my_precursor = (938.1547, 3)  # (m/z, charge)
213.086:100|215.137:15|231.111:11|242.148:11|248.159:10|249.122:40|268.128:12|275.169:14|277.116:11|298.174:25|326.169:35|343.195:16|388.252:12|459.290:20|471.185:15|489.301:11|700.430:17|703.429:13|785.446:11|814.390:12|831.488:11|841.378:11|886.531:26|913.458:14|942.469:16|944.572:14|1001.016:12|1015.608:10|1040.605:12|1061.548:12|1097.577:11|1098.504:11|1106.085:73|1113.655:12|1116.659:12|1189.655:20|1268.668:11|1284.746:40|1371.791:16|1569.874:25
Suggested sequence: EFPDIPIGYSGHESGINISVAAVALGAK - high
Molecular formula: C127H198N32O40
Intensity explained: 41%
Bonds covered: 9 of 27
Precursor neutral mass: 2811.442 Da
Residues whose order the peaks leave open: E1-F2, P3-I5, P6-I7, G8-I16, N17-I18, S19-V20, A21-V23, G26-K28
Marked peaks: y_23(2+) 1106.085; a_2 249.122; internal PDI 326.169; y_10 886.531; y_5 459.290; y_8 700.430; b_4-H2O 471.185; y_3 275.169; y_4 388.252; y_12 1113.655; y_21(2+) 1001.016; y_26(2+) 1268.668; internal VAA 242.148; b_2 277.116; y_23-NH3(2+) 1097.577

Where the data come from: Source species: Sparus aurata. Experimental condition: material: skin mucus; treatment: hypoxia. Proteins were digested with trypsin. The mass spectrometer used for acquisition was Q Exactive.